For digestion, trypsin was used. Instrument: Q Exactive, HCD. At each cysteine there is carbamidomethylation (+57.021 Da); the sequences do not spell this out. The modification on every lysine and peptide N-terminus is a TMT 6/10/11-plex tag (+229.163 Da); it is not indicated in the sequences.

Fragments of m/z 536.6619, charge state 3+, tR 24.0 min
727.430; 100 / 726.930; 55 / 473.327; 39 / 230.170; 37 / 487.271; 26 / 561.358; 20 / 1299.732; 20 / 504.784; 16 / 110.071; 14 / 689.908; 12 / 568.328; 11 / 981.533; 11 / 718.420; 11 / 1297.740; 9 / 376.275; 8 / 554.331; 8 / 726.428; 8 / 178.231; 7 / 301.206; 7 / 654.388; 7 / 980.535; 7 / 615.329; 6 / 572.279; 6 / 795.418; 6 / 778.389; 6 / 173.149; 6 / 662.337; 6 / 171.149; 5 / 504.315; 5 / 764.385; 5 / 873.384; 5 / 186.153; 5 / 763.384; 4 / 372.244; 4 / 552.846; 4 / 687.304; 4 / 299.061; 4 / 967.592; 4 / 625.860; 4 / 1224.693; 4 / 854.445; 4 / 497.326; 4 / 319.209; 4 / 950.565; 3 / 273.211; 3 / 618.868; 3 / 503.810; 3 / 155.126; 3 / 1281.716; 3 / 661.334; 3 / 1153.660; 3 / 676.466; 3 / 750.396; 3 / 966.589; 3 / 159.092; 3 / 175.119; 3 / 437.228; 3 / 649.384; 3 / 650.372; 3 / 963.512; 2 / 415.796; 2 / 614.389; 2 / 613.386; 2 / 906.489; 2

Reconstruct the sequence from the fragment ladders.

A precursor at m/z 536.6619 with charge 3+ means a neutral mass of 1606.964 Da.

b ladder as read from the N-terminus, with a proton (1.007) as the base:
b1 301.206: +300.199 = A with the terminal +229.16
b2 372.244: +71.038 = A
b3 487.271: +115.027 = D
b4 615.329: +128.058 = Q
b5 778.389: +163.060 = Y
MH+ minus water minus the last b ion: 811.57 = a stretch of undetermined residues

That gives AADQY{811.57}; these steps do not settle the rest.

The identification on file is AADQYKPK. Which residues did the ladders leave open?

K[+229.1629]PK[+229.1629] weighs 811.569, for the gap of 811.57.
The whole peptide comes to 1606.965 Da, against 1606.964 measured.

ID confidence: 0.99
What each peak is: 230.170 (cleaved tag); 273.211 (a1); 301.206 (b1); 372.244 (b2); 376.275 (y1); 415.796 (y3(2+)); 473.327 (y2); 487.271 (b3); 497.326 (y4(2+)); 552.846 (y5-17(2+)); 561.358 (y5(2+)); 568.328 (b6(2+)); 615.329 (b4); 618.868 (y6(2+)); 649.384 (int. QYK); 654.388 (y7(2+)); 750.396 (a5); 778.389 (b5)